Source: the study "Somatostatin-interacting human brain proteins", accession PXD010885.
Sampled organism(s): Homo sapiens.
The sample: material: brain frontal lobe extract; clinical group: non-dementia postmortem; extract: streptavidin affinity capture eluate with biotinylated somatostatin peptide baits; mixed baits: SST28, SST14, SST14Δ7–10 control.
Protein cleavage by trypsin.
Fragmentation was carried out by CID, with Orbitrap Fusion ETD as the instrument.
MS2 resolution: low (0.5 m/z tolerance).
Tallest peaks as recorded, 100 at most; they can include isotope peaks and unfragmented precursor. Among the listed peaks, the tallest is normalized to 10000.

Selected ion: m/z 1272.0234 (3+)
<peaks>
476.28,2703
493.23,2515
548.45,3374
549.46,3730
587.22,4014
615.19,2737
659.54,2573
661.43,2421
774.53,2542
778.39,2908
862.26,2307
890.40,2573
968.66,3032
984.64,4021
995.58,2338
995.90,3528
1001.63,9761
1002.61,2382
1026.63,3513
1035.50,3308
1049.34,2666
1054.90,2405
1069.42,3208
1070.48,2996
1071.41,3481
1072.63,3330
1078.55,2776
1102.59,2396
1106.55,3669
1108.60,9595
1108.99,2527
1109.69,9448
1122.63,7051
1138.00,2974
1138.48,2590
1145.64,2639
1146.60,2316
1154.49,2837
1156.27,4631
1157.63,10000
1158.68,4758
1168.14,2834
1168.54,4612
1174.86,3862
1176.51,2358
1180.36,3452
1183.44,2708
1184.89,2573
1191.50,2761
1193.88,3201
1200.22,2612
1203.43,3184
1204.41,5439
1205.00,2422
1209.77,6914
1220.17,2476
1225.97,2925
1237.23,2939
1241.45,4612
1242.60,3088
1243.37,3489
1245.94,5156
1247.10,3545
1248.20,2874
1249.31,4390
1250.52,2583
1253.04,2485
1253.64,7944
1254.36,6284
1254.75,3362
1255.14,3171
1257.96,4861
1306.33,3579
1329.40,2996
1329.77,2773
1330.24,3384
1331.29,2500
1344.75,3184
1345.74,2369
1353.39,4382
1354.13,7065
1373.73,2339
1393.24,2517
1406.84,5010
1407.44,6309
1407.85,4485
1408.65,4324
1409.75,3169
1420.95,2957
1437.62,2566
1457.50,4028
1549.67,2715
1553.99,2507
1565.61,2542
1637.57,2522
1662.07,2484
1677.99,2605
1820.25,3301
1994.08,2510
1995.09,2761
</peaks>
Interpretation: [+304.2054]-LIQHAQIPPEDSEIITNMAHLGVPIVTDSTLR selected as M+1
Probability: 85%
Other candidates: -
Modified residues: an iTRAQ 8-plex tag on the N-terminus; Formula: C161[13C]7H278N45[15N]O52S; Bonds covered: 12 of 31; Protein match: Syntaxin-binding protein 1 (STXBP1, P61764); Residues: 426-457; Observed mass: 3813.048 Da (M+1 peak); Residues whose order the peaks leave open: L1-Q3, H4-Q6, P8-E10, D11-T16, H20-L21, G22-V23, P24-D28, S29-L31
Explained peaks:
1157.63  y11
1001.63  y9
1108.60  b7
1406.84  b23++
1158.68  y11 isotope
1168.54  b18++
1353.39  y25++
1820.25  b31++
1203.43  b19++
778.39  b4-H2O
1191.50  y22++
476.28  y4
659.54  b3
1102.59  b17++
1002.61  y9 isotope
995.58  b6
862.26  y16++